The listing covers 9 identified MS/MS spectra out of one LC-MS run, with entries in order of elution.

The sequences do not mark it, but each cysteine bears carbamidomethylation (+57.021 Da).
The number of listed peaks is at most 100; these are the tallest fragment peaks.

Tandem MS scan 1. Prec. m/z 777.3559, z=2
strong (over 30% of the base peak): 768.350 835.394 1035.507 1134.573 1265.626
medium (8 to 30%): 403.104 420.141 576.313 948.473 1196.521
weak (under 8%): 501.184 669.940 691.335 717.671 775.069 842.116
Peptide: QCMVSLGSDTGGSVR
Match confidence: 0.99
Modified residues: only the fixed ones | Chemical formula: C60H104N20O24S2 | Matched intensity: 92% | Measured neutral mass: 1552.697 Da
Assignments: 576.313: y6, 691.335: y7, 835.394: y9, 948.473: y10, 1035.507: y11, 1134.573: y12, 1265.626: y13, 420.141: b3, 403.104: b3-NH3, 768.350: prec-H2O++

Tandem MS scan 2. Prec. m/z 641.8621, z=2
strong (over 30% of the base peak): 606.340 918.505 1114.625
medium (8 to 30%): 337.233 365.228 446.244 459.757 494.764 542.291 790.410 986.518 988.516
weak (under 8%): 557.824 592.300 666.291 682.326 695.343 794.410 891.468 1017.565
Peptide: APPVPFEEIRK
Match confidence: 0.90
Modified residues: none | Chemical formula: C60H95N15O16 | Matched intensity: 61% | Measured neutral mass: 1281.710 Da
Assignments: 918.505: y7, 459.757: y7++, 1017.565: y8, 1114.625: y9, 557.824: y9++, 606.340: y10++

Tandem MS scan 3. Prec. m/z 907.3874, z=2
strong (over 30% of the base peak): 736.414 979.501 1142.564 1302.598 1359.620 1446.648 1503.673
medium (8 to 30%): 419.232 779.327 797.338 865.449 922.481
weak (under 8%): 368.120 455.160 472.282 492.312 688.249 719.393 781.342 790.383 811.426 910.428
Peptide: M(+15.99)YGSGCYGGEPFFVAR
Match confidence: 0.99
Modified residues: oxidation on M1 | Chemical formula: C81H112N20O24S2 | Matched intensity: 86% | Measured neutral mass: 1812.760 Da
Assignments: 736.414: y6, 922.481: y8, 979.501: y9, 1142.564: y10, 1302.598: y11, 1359.620: y12, 1446.648: y13, 1503.673: y14, 455.160: b4, 719.393: y6-NH3

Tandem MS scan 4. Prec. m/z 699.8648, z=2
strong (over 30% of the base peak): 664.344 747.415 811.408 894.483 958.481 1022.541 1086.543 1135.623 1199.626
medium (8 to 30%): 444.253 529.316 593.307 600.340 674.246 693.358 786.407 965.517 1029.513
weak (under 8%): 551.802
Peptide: AQLGAFFAGM(+15.99)TIR
Match confidence: 0.99
Modified residues: oxidation on M10 | Chemical formula: C63H99N17O17S | Matched intensity: 87% | Measured neutral mass: 1397.715 Da
Assignments: 593.307: y5, 664.344: y6, 811.408: y7, 958.481: y8, 1029.513: y9, 1086.543: y10, 1199.626: y11, 747.415: y7-CH4SO, 894.483: y8-CH4SO, 965.517: y9-CH4SO, 1022.541: y10-CH4SO, 1135.623: y11-CH4SO

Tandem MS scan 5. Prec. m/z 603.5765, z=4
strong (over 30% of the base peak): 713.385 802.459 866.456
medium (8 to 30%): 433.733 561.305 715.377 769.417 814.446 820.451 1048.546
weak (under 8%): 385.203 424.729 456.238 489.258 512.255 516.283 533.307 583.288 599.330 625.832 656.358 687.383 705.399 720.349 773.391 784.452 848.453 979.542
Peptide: FLSNVPGVYAIGDVIPGPM(+15.99)LAHK
Match confidence: 0.90
Modified residues: oxidation on M19 | Chemical formula: C112H175N27O30S | Matched intensity: 66% | Measured neutral mass: 2410.277 Da
Assignments: 385.203: y7++, 866.456: y8, 433.733: y8++, 979.542: y9, 625.832: y12++, 561.305: b5, 715.377: b7, 814.446: b8, 1048.546: b10, 802.459: y8-CH4SO, 533.307: a5, 687.383: a7, 512.255: internal-PGPM(+15.99)L, 583.288: internal-PGPM(+15.99)LA

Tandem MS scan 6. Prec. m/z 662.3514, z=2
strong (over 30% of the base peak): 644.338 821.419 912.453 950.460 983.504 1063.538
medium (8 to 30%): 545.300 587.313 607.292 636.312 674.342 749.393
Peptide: FLLEFEQEIR
Match confidence: 0.99
Modified residues: none | Chemical formula: C62H94N14O18 | Matched intensity: 58% | Measured neutral mass: 1322.688 Da
Assignments: 545.300: y4, 674.342: y5, 821.419: y6, 950.460: y7, 1063.538: y8

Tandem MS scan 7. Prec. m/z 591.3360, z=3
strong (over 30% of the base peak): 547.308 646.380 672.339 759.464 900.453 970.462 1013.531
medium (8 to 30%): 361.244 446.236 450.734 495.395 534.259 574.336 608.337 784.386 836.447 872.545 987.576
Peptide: KM(+15.99)LGPEIDLIVADITK
Match confidence: 0.99
Modified residues: oxidation on M2 | Chemical formula: C79H138N18O25S | Matched intensity: 81% | Measured neutral mass: 1770.986 Da
Assignments: 361.244: y3, 547.308: y5, 646.380: y6, 759.464: y7, 872.545: y8, 987.576: y9, 446.236: b4, 672.339: b6, 900.453: b8, 450.734: b8++, 1013.531: b9, 608.337: b6-CH4SO, 836.447: b8-CH4SO

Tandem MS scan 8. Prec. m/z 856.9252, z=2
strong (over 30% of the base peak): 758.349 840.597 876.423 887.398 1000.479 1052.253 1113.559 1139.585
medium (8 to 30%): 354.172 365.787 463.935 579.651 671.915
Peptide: ELELDILEYYQER
Match confidence: 0.90
Modified residues: none | Chemical formula: C77H117N17O27 | Matched intensity: 53% | Measured neutral mass: 1711.836 Da
Assignments: 758.349: y5, 887.398: y6, 1000.479: y7, 1113.559: y8, 354.172: b3-H2O

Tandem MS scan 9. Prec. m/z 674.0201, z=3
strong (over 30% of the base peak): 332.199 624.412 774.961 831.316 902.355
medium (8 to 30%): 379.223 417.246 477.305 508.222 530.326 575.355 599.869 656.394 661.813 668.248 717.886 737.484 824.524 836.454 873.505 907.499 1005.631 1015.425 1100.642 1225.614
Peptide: FALVPLGPPLLAYCSNCK
Match confidence: 0.90
Modified residues: only the fixed ones | Chemical formula: C93H146N22O24S2 | Matched intensity: 38% | Measured neutral mass: 2019.038 Da
Assignments: 508.222: y4, 668.248: y5, 831.316: y6, 902.355: y7, 1015.425: y8, 661.813: y11++, 332.199: b3, 1005.631: b10, 575.355: internal-PLGPPL

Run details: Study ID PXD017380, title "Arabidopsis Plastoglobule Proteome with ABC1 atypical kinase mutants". The analysed material came from Arabidopsis thaliana. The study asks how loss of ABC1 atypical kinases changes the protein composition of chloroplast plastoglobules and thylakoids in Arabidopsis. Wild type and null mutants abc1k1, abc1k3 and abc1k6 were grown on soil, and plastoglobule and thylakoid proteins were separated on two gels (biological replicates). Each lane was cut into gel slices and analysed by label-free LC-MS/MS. Conditions of this sample: strain: Col-0; time: 2.5 weeks growth; medium: soil, 16 hour photoperiod. The protein sample was treated with trypsin for digestion. For these measurements the instrument was Q Exactive.